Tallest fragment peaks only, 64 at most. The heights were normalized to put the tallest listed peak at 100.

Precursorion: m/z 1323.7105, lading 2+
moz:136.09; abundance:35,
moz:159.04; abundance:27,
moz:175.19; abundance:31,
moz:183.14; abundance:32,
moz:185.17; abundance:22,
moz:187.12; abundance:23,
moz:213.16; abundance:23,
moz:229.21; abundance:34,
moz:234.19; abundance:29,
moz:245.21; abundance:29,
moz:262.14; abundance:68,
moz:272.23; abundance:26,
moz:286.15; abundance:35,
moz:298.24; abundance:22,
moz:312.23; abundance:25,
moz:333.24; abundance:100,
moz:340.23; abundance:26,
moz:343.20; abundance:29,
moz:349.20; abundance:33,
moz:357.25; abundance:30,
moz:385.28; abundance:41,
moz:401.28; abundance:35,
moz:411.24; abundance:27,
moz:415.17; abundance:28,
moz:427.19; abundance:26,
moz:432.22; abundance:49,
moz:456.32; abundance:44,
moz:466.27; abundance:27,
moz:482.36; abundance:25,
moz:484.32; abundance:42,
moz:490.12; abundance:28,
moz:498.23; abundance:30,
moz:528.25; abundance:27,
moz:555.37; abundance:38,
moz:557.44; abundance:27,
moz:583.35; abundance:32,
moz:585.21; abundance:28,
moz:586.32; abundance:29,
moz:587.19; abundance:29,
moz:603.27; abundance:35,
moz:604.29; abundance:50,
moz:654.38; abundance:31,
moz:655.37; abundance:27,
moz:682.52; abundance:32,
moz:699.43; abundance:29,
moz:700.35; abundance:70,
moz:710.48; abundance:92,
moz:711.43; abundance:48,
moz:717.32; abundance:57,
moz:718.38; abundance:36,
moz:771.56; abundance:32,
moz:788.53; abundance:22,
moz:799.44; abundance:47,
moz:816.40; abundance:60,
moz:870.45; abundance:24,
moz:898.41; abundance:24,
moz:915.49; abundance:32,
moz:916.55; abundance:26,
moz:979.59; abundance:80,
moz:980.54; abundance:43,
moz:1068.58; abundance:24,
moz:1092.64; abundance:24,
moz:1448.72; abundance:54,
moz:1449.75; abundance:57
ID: NFAVGDLVVVALPGTTLPGDFTISSR, 99%
Modifications: none | Theoretical neutral mass: 2645.4065 Da | Precursor error: -0.0 ppm | Matched intensity: 52% | Cleavages seen: 12 of 25 | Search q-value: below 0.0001 | Source protein: Phenylalanine--tRNA ligase beta subunit (pheT, I7G3K9) | Species: Mycolicibacterium smegmatis
Peak annotations: 333.24 (b3) | 710.48 (y6) | 979.59 (y9) | 700.35 (b7-NH3) | 262.14 (y2 or b2) | 816.40 (b8) | 1449.75 (y14 13C) | 717.32 (b7) | 1448.72 (y14) | 604.29 (b6) | 432.22 (b4) | 711.43 (y6 13C) | 799.44 (b8-NH3) | 980.54 (y9 13C) | 349.20 (y3) | 915.49 (b9) | 175.19 (y1) | 245.21 (y2-NH3 or b2-NH3) | 586.32 (b6-H2O) | 234.19 (a2) | 699.43 (b7-H2O) | 415.17 (b4-NH3) | 1068.58 (b11-NH3) | 898.41 (b9-NH3) | 1092.64 (y10) | 788.53 (a8)

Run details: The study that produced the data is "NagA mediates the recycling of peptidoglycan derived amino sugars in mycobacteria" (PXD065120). The specimen is from Mycolicibacterium smegmatis. The sample: material: whole cells; medium: Middlebrook 7H9; time: mid-exponential phase (OD600 0.8); genotype: wild type. Enzymatic digestion was performed using trypsin. MS instrument: Orbitrap Fusion. Fragment m/z values are accurate only to about 0.5.